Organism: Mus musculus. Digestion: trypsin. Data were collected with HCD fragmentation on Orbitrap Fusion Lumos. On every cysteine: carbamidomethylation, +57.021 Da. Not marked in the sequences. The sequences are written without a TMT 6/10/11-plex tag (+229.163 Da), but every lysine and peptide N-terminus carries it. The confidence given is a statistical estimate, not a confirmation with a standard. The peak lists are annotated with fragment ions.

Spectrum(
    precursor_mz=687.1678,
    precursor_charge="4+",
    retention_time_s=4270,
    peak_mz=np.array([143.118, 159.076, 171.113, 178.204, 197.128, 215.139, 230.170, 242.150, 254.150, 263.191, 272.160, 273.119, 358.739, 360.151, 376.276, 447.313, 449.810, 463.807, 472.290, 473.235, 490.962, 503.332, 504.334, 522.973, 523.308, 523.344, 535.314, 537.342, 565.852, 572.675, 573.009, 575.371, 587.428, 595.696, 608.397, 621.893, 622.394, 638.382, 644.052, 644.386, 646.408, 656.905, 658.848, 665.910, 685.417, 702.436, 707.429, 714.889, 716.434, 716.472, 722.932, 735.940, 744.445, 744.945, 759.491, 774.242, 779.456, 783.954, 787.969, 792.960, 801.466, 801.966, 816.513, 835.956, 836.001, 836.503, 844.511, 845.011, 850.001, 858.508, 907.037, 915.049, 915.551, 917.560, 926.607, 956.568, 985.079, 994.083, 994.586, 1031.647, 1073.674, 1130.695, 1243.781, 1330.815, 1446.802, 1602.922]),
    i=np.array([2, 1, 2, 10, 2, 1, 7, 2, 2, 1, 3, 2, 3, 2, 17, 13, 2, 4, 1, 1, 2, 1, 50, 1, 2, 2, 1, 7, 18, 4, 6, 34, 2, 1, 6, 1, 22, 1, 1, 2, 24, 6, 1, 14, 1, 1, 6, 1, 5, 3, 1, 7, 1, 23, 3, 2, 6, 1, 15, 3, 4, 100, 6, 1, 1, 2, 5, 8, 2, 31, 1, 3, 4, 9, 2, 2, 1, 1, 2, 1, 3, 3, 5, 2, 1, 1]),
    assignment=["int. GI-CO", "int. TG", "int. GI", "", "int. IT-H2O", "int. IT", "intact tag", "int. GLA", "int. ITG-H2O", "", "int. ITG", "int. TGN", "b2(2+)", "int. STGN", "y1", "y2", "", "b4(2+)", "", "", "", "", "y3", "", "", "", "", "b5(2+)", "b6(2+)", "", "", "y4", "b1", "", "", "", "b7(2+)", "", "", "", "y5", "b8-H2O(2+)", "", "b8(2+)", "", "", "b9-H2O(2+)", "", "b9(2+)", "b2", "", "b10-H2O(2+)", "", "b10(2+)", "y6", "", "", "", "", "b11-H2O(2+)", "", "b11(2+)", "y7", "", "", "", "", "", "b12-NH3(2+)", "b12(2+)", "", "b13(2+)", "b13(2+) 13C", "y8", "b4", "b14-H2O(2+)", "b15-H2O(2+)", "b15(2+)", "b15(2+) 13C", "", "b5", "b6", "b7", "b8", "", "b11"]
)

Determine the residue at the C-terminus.
K, that is, lysine.

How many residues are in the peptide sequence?
Its length is 21 residues.

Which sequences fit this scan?
KEPLFGISTGNIITGLAAGAK [secure]